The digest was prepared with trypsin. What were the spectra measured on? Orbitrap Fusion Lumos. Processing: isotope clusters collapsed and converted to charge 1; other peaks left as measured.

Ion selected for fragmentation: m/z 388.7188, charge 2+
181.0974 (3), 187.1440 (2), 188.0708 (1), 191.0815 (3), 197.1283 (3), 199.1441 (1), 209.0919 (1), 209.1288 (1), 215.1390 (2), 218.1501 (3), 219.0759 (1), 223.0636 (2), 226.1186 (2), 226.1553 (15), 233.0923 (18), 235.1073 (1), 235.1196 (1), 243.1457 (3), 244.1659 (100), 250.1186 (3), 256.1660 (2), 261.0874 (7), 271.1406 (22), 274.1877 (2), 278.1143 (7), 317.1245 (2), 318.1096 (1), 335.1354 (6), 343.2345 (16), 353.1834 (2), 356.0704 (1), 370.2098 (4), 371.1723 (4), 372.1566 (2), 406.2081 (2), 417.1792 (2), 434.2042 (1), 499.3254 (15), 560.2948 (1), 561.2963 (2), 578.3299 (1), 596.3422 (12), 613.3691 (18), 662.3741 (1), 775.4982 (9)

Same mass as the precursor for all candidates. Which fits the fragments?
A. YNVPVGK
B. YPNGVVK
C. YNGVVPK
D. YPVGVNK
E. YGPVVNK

C, sequence YNGVVPK. Matched fragment ions of the b and y series: 3 for A, 1 for B, 7 for C, 2 for D and 1 for E.

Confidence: 0.99
Fragment annotation:
- int VP, 197.1283
- int VV, 199.1441
- y(2)-H2O, 226.1553
- y(2), 244.1659
- a(2), 250.1186
- int GVV, 256.1660
- b(2)-NH3, 261.0874
- int NGV, 271.1406
- b(2), 278.1143
- b(3)-H2O, 317.1245
- b(3)-NH3, 318.1096
- b(3), 335.1354
- y(3), 343.2345
- int NGVV, 370.2098
- a(4), 406.2081
- b(4)-NH3, 417.1792
- b(4), 434.2042
- y(5), 499.3254
- y(6)-NH3, 596.3422
- y(6), 613.3691